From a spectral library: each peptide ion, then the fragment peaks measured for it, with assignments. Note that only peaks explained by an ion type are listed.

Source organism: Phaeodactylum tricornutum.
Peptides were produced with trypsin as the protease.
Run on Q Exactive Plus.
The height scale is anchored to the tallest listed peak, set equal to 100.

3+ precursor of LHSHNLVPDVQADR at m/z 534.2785
(112.086 7) (imm. R-17)
(158.092 14) (y(1)-17)
(175.118 92) (y(1))
(181.096 8) (y(3)(2+))
(251.149 16) (b(2))
(290.146 7) (y(2))
(295.144 89) (b(5)(2+))
(312.157 7) (internal-VPD)
(351.687 34) (b(6)(2+))
(361.181 10) (y(3))
(400.696 21) (y(7)(2+))
(452.221 10) (internal-SHNL)
(475.238 16) (b(4))
(489.240 14) (y(4))
(588.309 52) (y(5))
(589.284 37) (b(5))
(702.366 17) (b(6))
(703.335 27) (y(6))
(800.385 100) (y(7))
Est. probability: 99%

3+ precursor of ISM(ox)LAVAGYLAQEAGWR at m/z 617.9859
(129.065 2) (internal-AG)
(136.075 100) (imm. Y)
(157.132 13) (internal-LA-28)
(158.092 7) (y(1)-17)
(159.090 16) (imm. W)
(173.127 12) (a(2))
(175.118 35) (y(1))
(183.111 6) (b(2)-18)
(185.127 19) (internal-LA)
(193.096 7) (internal-GY-28)
(200.102 14) (internal-AQ)
(201.122 16) (b(2))
(221.090 7) (internal-GY)
(242.148 4) (internal-AVA)
(244.106 6) (internal-GW)
(245.129 8) (y(4)(2+))
(258.107 8) (internal-QE)
(292.127 9) (internal-AGY)
(313.183 4) (internal-LAQ)
(329.141 5) (internal-AQE)
(332.161 23) (internal-M(ox)LA)
(334.173 6) (internal-GYL)
(344.166 6) (y(2)-17)
(361.193 8) (y(2))
(364.675 11) (y(6)-18(2+))
(401.188 6) (y(3)-17)
(405.208 6) (internal-AGYL)
(418.216 37) (y(3))
(472.224 8) (y(4)-17)
(476.248 4) (internal-YLAQ)
(489.254 69) (y(4))
(600.285 10) (y(5)-18)
(613.330 6) (b(6)-18)
(684.365 4) (b(7)-18)
(728.342 7) (y(6)-18)
(729.326 23) (y(6)-17)
(741.392 13) (b(8)-18)
(746.351 63) (y(6))
(759.395 6) (b(8))
(800.359 10) (y(7)-17)
(817.390 92) (y(7))
(904.450 10) (b(9)-18)
(930.473 30) (y(8))
(1093.529 7) (y(9))
(1150.567 14) (y(10))
(1221.600 10) (y(11))
Est. probability: 99%

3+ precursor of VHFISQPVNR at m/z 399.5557
(84.045 88) (imm. Q-17)
(86.097 50) (imm. L/I)
(87.056 5) (imm. N)
(101.071 39) (imm. Q)
(110.071 22) (imm. H)
(112.087 5) (imm. R-17)
(120.081 23) (imm. F)
(158.092 5) (y(1)-17)
(169.133 15) (internal-PV-28)
(175.118 32) (y(1))
(197.128 9) (internal-PV)
(198.086 4) (internal-SQ-18)
(201.122 2) (internal-IS)
(209.139 7) (a(2))
(214.117 2) (internal-VN)
(216.097 3) (internal-SQ)
(233.164 5) (internal-FI-28)
(237.134 68) (b(2))
(243.144 23) (y(4)(2+))
(257.138 5) (internal-HF-28)
(261.159 3) (internal-FI)
(272.134 17) (y(2)-17)
(285.133 11) (internal-HF)
(289.160 29) (y(2))
(292.664 3) (b(5)(2+))
(311.169 4) (internal-PVN)
(366.190 3) (b(3)-18)
(384.201 61) (b(3))
(388.229 30) (y(3))
(468.254 10) (y(4)-17)
(485.281 100) (y(4))
(497.285 13) (b(4))
(566.307 14) (b(5)-18)
(584.321 4) (b(5))
(596.312 17) (y(5)-17)
(683.348 2) (y(6)-17)
(694.360 2) (b(6)-18)
Est. probability: 99%